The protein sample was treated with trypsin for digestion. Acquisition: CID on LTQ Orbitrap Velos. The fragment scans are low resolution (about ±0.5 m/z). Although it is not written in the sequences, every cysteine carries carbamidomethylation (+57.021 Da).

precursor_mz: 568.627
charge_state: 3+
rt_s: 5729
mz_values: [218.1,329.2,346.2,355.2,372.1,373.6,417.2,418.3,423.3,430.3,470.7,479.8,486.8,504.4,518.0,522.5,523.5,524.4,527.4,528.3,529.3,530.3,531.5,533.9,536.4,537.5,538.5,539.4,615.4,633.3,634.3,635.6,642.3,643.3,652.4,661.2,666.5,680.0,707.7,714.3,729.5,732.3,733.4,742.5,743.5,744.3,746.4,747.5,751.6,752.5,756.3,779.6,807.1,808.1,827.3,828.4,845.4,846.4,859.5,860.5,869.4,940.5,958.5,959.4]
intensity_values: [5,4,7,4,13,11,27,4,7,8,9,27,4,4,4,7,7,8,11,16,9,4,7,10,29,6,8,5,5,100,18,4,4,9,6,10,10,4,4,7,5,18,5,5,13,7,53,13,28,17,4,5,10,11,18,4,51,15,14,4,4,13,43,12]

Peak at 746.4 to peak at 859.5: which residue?
The interval measures 113.1 and matches leucine or isoleucine (L/I), residue mass 113.1.

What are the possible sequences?
SDTDEIAIIISEAQAK, confident

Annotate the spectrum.
y2 (218.1) | y3-NH3 (329.2) | y3 (346.2) | y4 (417.2) | y4+i (418.3) | b8^2 (423.3) | y8^2 (430.3) | b9-H2O^2 (470.7) | b9^2 (479.8) | y9^2 (486.8) | y10^2 (522.5) | b10-H2O^2 (527.4) | y5-H2O (528.3) | b10^2 (536.4) | y6-H2O (615.4) | y6 (633.3) | y6+i (634.3) | y12^2 or b6-H2O (643.3) | b6 (661.2) | b13^2 (680.0) | b7-H2O (714.3) | b7 (732.3) | b7+i (733.4) | y7 (746.4) | y7+i (747.5) | y14^2 (751.6) | b8 (845.4) | b8+i (846.4) | y8 (859.5) | y8+i (860.5) | b9-H2O (940.5) | b9 (958.5) | b9+i (959.4)